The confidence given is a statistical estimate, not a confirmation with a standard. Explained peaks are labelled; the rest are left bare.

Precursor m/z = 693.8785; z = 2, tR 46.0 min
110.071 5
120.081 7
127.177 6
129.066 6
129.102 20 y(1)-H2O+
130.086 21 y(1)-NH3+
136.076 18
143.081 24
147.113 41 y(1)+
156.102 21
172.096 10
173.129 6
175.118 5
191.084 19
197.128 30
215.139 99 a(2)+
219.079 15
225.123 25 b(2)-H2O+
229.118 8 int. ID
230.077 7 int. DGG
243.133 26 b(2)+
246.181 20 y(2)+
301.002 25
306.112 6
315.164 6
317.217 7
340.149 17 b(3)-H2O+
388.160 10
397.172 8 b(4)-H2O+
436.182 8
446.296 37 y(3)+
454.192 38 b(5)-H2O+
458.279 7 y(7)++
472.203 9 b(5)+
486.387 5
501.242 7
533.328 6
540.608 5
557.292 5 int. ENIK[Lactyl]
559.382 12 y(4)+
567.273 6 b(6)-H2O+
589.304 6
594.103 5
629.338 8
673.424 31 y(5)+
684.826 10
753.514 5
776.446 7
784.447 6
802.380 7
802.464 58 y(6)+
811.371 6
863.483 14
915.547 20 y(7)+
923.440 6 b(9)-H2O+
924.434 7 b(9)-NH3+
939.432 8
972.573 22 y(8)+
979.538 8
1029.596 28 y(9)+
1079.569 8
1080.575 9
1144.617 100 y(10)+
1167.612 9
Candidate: EIDGGLENIK[Lactyl]VK
Est. probability: 0.90
Close rivals: n/a
Molecular formula: C60H103N15O22 | Calculated mass: 1385.7402 Da | Precursor error: +1.6 ppm | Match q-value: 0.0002 | Protein: Electron transfer flavoprotein subunit beta (LOC113210262, A0A6J1SST6) | Neutral mass: 1385.742 Da | Order not fixed by the main ion series: E1-I2

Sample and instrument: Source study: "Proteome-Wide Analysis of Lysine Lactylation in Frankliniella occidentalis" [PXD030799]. Sample source (organism): Frankliniella sp. BIOUG14947-G11. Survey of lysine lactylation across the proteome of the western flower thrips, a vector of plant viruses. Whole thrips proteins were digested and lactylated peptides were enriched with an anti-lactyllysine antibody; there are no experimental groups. Recorded for this sample: material: whole insect; extract: anti-lactyllysine immunoaffinity enrichment. Digestion: trypsin. Instrument: Q Exactive HF, HCD.